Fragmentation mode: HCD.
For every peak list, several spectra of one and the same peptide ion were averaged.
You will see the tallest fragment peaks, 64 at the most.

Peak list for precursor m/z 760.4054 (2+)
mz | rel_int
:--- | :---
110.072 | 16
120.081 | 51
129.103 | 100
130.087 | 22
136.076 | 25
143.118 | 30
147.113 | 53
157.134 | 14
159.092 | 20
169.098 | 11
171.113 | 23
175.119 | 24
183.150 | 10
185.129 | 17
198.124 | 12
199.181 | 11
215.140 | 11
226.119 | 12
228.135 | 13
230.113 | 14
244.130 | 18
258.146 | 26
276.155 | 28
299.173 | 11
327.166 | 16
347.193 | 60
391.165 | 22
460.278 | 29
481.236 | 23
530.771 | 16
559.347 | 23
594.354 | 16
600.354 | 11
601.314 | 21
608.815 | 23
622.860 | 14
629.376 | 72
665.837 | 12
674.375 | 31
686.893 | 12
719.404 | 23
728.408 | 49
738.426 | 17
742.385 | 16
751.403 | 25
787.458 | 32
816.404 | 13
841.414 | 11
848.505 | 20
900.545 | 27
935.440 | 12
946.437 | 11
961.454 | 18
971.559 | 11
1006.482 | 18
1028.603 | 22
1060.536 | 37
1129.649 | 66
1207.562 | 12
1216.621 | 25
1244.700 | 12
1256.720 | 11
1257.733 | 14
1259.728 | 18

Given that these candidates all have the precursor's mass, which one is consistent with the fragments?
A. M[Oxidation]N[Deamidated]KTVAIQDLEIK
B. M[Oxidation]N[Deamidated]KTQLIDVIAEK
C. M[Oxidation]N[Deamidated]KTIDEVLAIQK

M[Oxidation]N[Deamidated]KTQLIDVIAEK, listed as B. How many b and y ions does each candidate match? 7 for A, 17 for B and 7 for C.

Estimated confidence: 0.99
Peak annotations: 129.103 = y1-H2O; 629.376 = y11++; 1129.649 = y10; 347.193 = y3; 147.113 = y1; 728.408 = p-CH4SO++; 1060.536 = b9; 787.458 = y7; 674.375 = y6; 460.278 = y4; 276.155 = y2; 900.545 = y8; 258.146 = y2-H2O; 751.403 = p-H2O++; 481.236 = b8++; 559.347 = y5; 130.087 = y1-NH3; 391.165 = b3; 1028.603 = y9; 244.130 = int(N[Deamidated]K); 185.129 = int(IA); 327.166 = b3-CH4SO; 530.771 = b9++; 157.134 = int(IA-CO); 1257.733 = y11; 230.113 = int(TQ); 686.893 = y12++